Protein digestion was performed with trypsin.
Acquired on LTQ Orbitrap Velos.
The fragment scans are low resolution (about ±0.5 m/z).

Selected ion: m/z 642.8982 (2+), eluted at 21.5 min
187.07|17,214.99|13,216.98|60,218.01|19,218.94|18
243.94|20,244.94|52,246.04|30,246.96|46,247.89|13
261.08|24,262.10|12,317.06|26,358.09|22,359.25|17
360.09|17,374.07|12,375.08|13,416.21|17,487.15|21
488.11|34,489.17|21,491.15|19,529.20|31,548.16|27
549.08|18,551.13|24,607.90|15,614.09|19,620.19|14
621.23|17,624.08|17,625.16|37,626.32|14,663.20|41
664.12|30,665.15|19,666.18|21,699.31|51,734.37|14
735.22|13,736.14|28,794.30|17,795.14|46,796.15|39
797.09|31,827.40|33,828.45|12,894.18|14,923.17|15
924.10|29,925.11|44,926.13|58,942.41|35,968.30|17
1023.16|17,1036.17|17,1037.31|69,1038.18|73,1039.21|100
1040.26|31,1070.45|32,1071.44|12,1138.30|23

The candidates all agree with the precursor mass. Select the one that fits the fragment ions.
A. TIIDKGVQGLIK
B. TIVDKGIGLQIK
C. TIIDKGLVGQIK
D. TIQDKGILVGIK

D. Compare the matched b and y ions: 4 for A, 4 for B, 4 for C and 10 for D.

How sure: confident
Labelled peaks:
317.06: y3 +GIK
416.21: y4 +V
529.20: y5 +L
699.31: y7 +GI
827.40: y8 +K
942.41: y9 +D
1070.45: y10 +Q
214.99: b2 +TI
968.30: b9
625.16: b6-H2O
187.07: a2
626.32: b6-H2O isotope
828.45: y8 isotope
1071.44: y10 isotope